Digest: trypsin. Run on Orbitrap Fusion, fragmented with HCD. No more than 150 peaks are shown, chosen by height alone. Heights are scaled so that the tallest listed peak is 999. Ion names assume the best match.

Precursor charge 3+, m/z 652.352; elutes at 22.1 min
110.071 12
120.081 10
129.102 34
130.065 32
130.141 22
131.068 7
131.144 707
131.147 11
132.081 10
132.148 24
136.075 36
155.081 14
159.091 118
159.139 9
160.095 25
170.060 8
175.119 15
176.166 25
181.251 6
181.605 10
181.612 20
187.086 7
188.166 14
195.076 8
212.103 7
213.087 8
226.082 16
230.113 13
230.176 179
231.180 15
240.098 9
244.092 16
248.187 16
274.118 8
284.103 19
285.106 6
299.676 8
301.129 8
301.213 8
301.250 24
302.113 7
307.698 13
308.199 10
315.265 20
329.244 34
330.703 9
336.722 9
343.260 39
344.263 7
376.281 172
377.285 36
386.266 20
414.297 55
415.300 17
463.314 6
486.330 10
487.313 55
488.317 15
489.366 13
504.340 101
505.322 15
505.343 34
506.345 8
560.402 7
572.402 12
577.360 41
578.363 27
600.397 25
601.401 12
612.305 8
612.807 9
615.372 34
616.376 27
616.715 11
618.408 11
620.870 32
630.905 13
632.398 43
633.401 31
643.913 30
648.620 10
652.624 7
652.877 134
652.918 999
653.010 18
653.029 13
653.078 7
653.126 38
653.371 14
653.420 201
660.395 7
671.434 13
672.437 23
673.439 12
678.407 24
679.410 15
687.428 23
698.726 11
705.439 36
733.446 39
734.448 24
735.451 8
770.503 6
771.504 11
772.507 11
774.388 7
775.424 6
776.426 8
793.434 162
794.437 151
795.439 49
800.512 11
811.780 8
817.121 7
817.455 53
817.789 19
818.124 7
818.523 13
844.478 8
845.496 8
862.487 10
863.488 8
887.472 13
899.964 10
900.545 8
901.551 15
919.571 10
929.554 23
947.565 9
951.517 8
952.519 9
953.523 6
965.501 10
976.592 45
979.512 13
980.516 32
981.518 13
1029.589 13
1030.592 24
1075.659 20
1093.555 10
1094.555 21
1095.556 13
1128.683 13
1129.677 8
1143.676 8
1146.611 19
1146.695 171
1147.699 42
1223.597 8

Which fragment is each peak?
376.281 [y1], 504.340 [y2], 632.398 [y3], 733.446 [y4], 862.487 [y5], 343.260 [b1], 414.297 [b2], 577.360 [b3], 678.407 [b4], 793.434 [b5], 979.512 [b6], 1093.555 [b7], 486.330 [y2-H2O], 487.313 [y2-NH3], 615.372 [y3-NH3], 844.478 [y5-H2O], 660.395 [b4-H2O], 775.424 [b5-H2O], 315.265 [a1], 951.517 [a6], 136.075 [imm. Y], 159.091 [imm. W], 130.141 [tag reporter], 131.144 [tag reporter], 131.147 [tag reporter], 132.148 [tag reporter M+1], 160.095 [imm. W M+1], 344.263 [b1 M+1], 377.285 [y1 M+1], 415.300 [b2 M+1], 488.317 [y2-NH3 M+1], 505.343 [y2 M+1], 506.345 [y2 M+2], 578.363 [b3 M+1], 616.376 [y3-NH3 M+1], 633.401 [y3 M+1], 679.410 [b4 M+1], 734.448 [y4 M+1], 735.451 [y4 M+2], 794.437 [b5 M+1], 795.439 [b5 M+2], 863.488 [y5 M+1], 952.519 [a6 M+1], 953.523 [a6 M+2]

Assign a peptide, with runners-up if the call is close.
(+229.16)-IAYTDWNETQQK(+229.16) [99%]

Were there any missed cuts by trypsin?
No site was missed.

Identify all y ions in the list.
y1, y2, y3, y4 and y5.

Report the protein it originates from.
Glycerophosphodiester phosphodiesterase, periplasmic (glpQ, P09394), residues 236 to 247.

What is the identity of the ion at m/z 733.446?
m/z 733.446 is identified as y4, representing the last 4 residues (TQQK), charge 1+.